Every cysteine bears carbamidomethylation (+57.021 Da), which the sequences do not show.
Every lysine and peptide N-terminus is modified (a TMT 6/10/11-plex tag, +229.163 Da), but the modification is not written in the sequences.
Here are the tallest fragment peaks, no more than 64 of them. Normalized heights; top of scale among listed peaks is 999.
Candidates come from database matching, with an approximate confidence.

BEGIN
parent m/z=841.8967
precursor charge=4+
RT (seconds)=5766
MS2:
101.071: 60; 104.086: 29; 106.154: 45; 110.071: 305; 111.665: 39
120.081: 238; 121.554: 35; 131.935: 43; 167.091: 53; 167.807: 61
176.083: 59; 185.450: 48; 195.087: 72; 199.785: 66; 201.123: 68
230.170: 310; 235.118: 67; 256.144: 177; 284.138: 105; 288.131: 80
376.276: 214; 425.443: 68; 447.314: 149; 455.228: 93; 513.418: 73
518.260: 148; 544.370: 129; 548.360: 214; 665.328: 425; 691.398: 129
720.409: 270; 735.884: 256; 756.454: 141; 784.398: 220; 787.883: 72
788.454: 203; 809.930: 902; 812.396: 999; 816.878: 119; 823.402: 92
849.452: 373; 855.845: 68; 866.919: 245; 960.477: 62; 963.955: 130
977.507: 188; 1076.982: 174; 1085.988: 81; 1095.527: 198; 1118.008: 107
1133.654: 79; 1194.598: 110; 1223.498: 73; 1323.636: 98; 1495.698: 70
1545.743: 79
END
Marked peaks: [(812.396, "b4"), (665.328, "b3"), (849.452, "y6"), (230.170, "tag ion"), (110.071, "immonium H"), (720.409, "y5"), (866.919, "y15^2"), (120.081, "immonium F"), (784.398, "a4"), (376.276, "y1"), (548.360, "y3"), (1095.527, "b6"), (977.507, "y7"), (256.144, "internal-PW-28"), (1076.982, "y19-18^2"), (447.314, "y2"), (518.260, "b2"), (963.955, "y17^2"), (816.878, "b11^2"), (1194.598, "b7"), (284.138, "internal-PW"), (1323.636, "b8"), (823.402, "y14^2"), (1085.988, "y19^2"), (195.087, "internal-GH"), (787.883, "y13^2"), (1495.698, "b10"), (960.477, "y7-17"), (101.071, "immonium Q"), (167.091, "internal-GH-28")]
Leading candidate: QCFFPWVEN(deam)GHSASSGQTHQEGDTAK
Certainty: almost certain, 98%
Modifications: deamidation on N9; Molecular formula: C140[13C]8H216N38[15N]2O48S; Bonds covered: 17 of 25; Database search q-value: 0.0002; From protein: Sushi domain-containing protein (LOC101085428, A0ABI7WAM4)

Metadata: The sample material stems from Felis catus. Protease used: trypsin. Run on Orbitrap Fusion Lumos.